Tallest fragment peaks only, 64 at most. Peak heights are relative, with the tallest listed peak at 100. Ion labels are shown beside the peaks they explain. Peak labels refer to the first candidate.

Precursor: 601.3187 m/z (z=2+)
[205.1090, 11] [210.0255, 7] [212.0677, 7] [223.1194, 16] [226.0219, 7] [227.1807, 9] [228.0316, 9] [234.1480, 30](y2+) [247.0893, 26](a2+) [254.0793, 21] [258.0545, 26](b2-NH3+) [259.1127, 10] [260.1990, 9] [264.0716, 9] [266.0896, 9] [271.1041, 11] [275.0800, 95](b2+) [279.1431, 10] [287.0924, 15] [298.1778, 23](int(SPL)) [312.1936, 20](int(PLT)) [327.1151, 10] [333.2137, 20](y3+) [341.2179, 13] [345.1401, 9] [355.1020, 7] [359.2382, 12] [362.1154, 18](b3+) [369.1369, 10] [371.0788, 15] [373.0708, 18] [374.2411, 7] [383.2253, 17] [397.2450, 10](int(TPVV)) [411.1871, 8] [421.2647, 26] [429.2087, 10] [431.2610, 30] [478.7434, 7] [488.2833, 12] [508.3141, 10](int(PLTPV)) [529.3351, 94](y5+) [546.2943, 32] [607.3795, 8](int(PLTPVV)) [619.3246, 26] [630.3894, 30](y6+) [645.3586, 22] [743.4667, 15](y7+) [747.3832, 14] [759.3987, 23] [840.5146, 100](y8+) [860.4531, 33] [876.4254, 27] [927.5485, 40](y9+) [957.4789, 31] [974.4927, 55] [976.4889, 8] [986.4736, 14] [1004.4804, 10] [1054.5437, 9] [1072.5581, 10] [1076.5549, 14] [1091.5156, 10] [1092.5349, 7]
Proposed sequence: NC(cam)SPLTPVVSK, high, 99%
Modified residues: carbamidomethylation on C2; Precursor mass error: +4.6 ppm; Matched intensity: 44%; Bond coverage: 7 of 10; Species: Saccharomyces cerevisiae; Measured neutral mass: 1200.623 Da; Residues whose order the peaks leave open: N1-C2, P7-V8, S10-K11

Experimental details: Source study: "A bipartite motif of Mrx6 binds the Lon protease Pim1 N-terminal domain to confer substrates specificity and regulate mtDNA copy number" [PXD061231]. Sample origin: Saccharomyces cerevisiae. Conditions of this sample: material: mitochondria. Digest: trypsin. What were the spectra measured on? impact II. The software merged each recognised isotope cluster into one peak at charge 1.